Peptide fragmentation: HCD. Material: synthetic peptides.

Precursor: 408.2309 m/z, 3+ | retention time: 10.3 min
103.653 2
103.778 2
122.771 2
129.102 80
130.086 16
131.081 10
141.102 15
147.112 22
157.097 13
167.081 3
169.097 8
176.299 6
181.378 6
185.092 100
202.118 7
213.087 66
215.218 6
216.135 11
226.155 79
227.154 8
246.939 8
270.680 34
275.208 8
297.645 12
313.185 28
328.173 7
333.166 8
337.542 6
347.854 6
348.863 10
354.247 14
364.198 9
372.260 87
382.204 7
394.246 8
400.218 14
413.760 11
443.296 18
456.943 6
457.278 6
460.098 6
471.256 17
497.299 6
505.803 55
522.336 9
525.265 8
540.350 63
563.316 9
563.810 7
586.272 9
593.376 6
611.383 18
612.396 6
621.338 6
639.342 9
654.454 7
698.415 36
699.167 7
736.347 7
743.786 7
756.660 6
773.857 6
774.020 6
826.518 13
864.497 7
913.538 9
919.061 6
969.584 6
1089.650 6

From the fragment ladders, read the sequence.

From precursor m/z 408.2309 and charge 3+, the neutral mass comes to 1221.671 Da.

For the y series, read from the C-terminus and start from water plus a proton (19.018):
y1 147.112: +128.094 = K
y2 275.208: +128.096 = K
y3 372.260: +97.052 = P
y4 443.296: +71.036 = A
y5 540.350: +97.054 = P
y6 611.383: +71.033 = A
y7 698.415: +87.032 = S
y8 826.518: +128.103 = K
y9 913.538: +87.020 = S
End of the y ladder to MH+: 309.14 = a gap (residues unknown)

Stepping through the b ions from the N-terminus, beginning from a proton (1.007):
b2 213.087: +212.080 = possibly D + P
b(n) 525.265: +312.178 = a gap (residues unknown)

From b 213.087, y 913.538 and the neutral mass: 97.06 = P

Putting the steps together: <gap 212.080>PSKSAPAPKK. This is not a full sequence.

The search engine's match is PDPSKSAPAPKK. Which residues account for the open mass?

212.080 Da is PD, whose residues add up to 212.080.
Peptide mass: 1221.672 Da (calculated).

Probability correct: 99%
Peaks accounted for: a2 = 185.092; y3 = 372.260; y1-H2O = 129.102; internal-PK = 226.155; b2 = 213.087; y5 = 540.350; y10++ = 505.803; y7 = 698.415; y5++ = 270.680; internal-PSK = 313.185; y1 = 147.112; y4 = 443.296; y6 = 611.383; internal-PSKSA = 471.256; y1-NH3 = 130.086; internal-AP-CO = 141.102; y3-H2O = 354.247; internal-PSKS = 400.218; y8 = 826.518; b6-H2O++ = 297.645; internal-SK = 216.135; y8++ = 413.760; y11++ = 563.316; y9 = 913.538; internal-AP = 169.097; y2 = 275.208; b7-H2O++ = 333.166; b5 = 525.265; internal-PAPK = 394.246; y9++ = 457.278; y10-NH3++ = 497.299